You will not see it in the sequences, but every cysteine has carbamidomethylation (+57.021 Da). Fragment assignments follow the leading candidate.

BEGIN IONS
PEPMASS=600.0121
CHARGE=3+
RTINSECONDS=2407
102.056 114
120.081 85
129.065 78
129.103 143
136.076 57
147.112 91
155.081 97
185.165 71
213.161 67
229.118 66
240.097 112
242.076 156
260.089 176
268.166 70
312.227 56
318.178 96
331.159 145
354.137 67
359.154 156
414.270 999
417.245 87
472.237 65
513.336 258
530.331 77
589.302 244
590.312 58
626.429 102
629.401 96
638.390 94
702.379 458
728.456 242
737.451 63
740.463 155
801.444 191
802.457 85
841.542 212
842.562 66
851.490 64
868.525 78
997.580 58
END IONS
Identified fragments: 147.112 -> y1 | 414.270 -> y4 | 513.336 -> y5 | 626.429 -> y6 | 740.463 -> y7 | 868.525 -> y8 | 997.580 -> y9 | 589.302 -> b5 | 702.379 -> b6 | 801.444 -> b7 | 129.103 -> y1-H2O | 851.490 -> y8-NH3 | 737.451 -> b7-CH4SO | 155.081 -> internal PG | 185.165 -> internal VL-CO | 213.161 -> internal VL | 229.118 -> internal VE | 268.166 -> internal PGI | 312.227 -> internal VLV | 102.056 -> immonium E
Peptide candidates:
- KM(ox)VDVLVEQNIVPGIK: 0.99
Elemental formula: C80H140N20O24S
Calculated mass: 1797.0070 Da
Precursor mass error: +4.1 ppm
Bonds covered: 9 of 15
Observed mass: 1797.014 Da

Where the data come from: Sample origin: Arabidopsis thaliana. Recorded for this sample: strain: Col-0; material: seedling nuclei; time: 15-day-old seedlings; medium: MS medium with 1% sucrose; extract: nuclear protein extract. Protease for the digest: trypsin. Spectra from Q Exactive Plus.